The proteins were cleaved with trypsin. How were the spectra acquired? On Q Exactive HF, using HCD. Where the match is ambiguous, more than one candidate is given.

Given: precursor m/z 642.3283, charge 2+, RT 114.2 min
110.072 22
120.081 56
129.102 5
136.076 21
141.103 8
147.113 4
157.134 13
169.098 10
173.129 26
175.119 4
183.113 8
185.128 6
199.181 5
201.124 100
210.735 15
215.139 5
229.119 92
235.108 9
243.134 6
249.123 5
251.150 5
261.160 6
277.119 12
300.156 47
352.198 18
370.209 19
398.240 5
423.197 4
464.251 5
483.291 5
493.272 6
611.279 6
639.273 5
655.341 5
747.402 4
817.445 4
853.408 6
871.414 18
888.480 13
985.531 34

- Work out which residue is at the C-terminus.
  Leucine or isoleucine, L/I.

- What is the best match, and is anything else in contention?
  DLALSEGDIHTL, 0.99

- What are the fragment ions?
  201.124 = a2+, 229.119 = b2+, 300.156 = b3+, 110.072 = imm(H), 370.209 = y3+, 352.198 = y3-H2O+, 871.414 = y8+, 157.134 = internal LA-CO, 853.408 = y8-H2O+, 185.128 = internal LA, 251.150 = internal IH, 655.341 = y6+, 215.139 = y2-H2O+, 483.291 = y4+, 423.197 = internal GDIH

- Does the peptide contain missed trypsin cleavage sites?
  No missed sites.

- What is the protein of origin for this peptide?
  Integrin alpha-V (ITGAV, P06756), residues 891 to 902.